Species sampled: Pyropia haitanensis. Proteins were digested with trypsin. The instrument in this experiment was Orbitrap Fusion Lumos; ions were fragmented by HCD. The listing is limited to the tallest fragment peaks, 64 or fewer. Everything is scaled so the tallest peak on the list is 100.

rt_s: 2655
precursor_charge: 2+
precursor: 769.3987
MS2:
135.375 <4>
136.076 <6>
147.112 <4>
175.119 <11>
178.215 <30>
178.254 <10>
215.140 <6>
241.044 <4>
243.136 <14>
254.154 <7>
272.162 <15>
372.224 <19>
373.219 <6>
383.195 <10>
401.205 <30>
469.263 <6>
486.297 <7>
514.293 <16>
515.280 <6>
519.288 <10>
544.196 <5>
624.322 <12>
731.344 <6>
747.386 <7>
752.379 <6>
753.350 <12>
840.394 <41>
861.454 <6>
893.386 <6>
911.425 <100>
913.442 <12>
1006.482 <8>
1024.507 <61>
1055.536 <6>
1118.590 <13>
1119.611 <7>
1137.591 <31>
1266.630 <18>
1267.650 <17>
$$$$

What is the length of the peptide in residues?
It has 14 residues.

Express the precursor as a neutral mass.
By the relation M = (m/z − 1.00728) × 2, M is 1536.783 Da.

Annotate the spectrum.
y1 175.119; y5 624.322; y6 753.350; y7 840.394; y8 911.425; y9 1024.507; y10 1137.591; y11 1266.630; b3 272.162; b4 401.205; b5 514.293; y9-H2O 1006.482; b3-H2O 254.154; b4-H2O 383.195; a5 486.297; internal-IE-CO 215.140; internal-IE 243.136

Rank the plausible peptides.
TGIELIASENFTSR
ID confidence: 0.99